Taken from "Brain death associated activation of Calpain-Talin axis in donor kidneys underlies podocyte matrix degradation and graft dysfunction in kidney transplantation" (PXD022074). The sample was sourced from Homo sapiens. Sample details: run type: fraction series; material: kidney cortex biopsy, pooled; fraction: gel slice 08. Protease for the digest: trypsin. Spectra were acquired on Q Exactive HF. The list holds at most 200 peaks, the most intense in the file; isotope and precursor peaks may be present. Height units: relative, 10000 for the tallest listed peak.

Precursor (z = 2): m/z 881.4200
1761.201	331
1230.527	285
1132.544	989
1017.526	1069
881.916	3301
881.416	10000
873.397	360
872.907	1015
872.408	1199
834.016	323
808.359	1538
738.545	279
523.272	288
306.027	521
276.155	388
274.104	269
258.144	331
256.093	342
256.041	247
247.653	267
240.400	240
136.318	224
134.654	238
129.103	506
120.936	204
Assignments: 276.16 (y2 +EK), 1017.53 (y8), 1132.54 (y9 +D), 274.10 (b3 +GSE), 1230.53 (b11), 808.36 (b14++ +QKE), 129.10 (y1-H2O), 258.14 (y2-H2O), 256.09 (b3-H2O), 872.41 (precursor-H2O++), 881.42 (precursor++), 872.91 (precursor-H2O++ isotope), 881.92 (precursor++ isotope)
Match: GSEENLDEAREQKEK
Match confidence: 90%
Formula: C70H116N22O31
Calculated mass: 1760.8177 Da
Precursor mass error: +4.4 ppm
Share of listed intensity explained: 86%
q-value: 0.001
Source protein: Alpha-adducin (ADD1, P35611)
Position in protein: 585-599
Organism: Homo sapiens
Neutral mass: 1760.825 Da